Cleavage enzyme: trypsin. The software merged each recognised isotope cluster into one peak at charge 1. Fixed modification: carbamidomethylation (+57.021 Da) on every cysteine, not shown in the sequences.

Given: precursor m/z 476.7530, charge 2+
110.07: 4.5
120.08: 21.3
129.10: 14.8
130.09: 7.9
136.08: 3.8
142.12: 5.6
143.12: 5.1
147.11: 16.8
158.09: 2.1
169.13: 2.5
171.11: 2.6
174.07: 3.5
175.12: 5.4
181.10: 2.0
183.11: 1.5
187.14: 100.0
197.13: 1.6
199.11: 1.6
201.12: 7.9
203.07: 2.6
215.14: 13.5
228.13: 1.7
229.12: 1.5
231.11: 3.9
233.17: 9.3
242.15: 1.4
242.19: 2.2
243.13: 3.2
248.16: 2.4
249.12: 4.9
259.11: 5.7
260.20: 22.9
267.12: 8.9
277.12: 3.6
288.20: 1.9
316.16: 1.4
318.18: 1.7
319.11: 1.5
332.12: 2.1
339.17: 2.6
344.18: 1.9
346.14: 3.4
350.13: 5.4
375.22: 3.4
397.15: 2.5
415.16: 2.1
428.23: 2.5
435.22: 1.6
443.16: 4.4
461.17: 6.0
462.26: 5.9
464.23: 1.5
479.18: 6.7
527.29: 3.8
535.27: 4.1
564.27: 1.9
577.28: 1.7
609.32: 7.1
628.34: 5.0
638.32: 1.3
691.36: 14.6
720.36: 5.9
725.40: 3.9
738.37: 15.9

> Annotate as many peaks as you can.
| m/z | ion |
|---|---|
| 187.14 | a2 |
| 260.20 | y2 |
| 120.08 | F immonium |
| 147.11 | y1 |
| 738.37 | y6 |
| 129.10 | y1-H2O |
| 215.14 | b2 |
| 130.09 | y1-NH3 |
| 201.12 | DI-CO internal |
| 609.32 | y5 |
| 479.18 | EFSD internal |
| 462.26 | y4 |
| 720.36 | y6-H2O |
| 259.11 | EF-H2O internal |
| 350.13 | FSD internal |
| 249.12 | EF-CO internal |
| 277.12 | EF internal |
| 375.22 | y3 |
| 243.13 | IE internal |
| 203.07 | SD internal |
| 242.19 | y2-H2O |
| 332.12 | FSD-H2O internal |
| 344.18 | b3 |
| 197.13 | b2-H2O |
| 229.12 | DI internal |

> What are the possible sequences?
{"TIEFSDIK": "secure"}

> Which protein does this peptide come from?
Glutathione peroxidase (SFRICE_010899, A0A2H1VS44, Spodoptera frugiperda), residues 80 to 87 (other genes whose proteins hold it: 1).

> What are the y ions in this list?
y1, y2, y3, y4, y5 and y6.